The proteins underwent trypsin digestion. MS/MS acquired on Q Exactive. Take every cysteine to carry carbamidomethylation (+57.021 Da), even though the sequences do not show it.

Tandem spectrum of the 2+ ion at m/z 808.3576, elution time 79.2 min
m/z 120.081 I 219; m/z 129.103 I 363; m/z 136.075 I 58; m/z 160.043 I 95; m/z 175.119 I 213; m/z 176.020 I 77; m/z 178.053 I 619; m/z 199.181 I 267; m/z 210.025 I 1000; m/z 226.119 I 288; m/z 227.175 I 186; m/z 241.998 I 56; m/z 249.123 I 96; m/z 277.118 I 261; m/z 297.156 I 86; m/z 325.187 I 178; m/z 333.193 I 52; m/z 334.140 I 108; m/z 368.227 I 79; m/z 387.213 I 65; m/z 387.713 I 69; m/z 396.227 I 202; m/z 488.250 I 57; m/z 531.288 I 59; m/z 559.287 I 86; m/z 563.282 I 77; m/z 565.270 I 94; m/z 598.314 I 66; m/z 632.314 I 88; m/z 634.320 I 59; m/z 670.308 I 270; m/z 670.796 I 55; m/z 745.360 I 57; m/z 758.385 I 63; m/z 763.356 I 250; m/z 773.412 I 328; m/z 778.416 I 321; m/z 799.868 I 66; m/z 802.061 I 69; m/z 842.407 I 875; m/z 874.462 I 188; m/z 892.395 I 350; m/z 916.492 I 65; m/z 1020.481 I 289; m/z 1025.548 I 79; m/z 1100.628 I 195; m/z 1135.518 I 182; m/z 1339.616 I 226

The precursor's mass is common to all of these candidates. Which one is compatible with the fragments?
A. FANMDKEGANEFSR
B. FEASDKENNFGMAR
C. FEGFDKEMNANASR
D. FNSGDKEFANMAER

Select C (FEGFDKEMNANASR).

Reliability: 90%
Ions assigned:
175.119  y1 +R
333.193  y3 +AS
632.314  y6 +NAN
763.356  y7 +M
892.395  y8 +E
1020.481  y9 +K
1135.518  y10 +D
1339.616  y12 +GF
670.308  y12^2
277.118  b2 +FE
334.140  b3 +G
249.123  a2
120.081  imm F